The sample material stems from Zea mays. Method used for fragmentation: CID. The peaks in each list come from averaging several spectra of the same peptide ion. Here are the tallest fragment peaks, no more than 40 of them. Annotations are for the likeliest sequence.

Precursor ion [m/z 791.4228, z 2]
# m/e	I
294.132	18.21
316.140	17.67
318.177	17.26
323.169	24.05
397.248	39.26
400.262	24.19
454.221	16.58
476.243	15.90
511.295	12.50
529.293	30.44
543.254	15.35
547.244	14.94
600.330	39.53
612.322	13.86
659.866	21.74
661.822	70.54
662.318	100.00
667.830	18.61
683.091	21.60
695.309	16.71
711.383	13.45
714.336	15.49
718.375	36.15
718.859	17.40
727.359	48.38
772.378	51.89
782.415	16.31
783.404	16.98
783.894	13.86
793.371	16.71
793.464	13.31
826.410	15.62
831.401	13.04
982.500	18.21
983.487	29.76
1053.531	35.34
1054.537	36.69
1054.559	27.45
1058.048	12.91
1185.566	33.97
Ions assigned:
ion	m/z
y3 +HLK	397.248
y5 +WQ	711.383
y8 +GDV	982.500
y9 +A	1053.531
y11++ +GI	612.322
y13++ +TE	727.359
b5	529.293
b6 +A	600.330
b8 +GD	772.378
b11 +VWQ	1185.566
b12++ +H	661.822
b13++ +L	718.375
y12-H2O++	667.830
y13-NH3++	718.859
prec-H2O++	782.415
b12++ iso1	662.318
y9 iso1	1054.537
Leading candidate: KTEGIAGDVWQHLK
Est. probability: 0.99
Alternatives: none close
Modifications: none
Theoretical neutral mass: 1580.8311 Da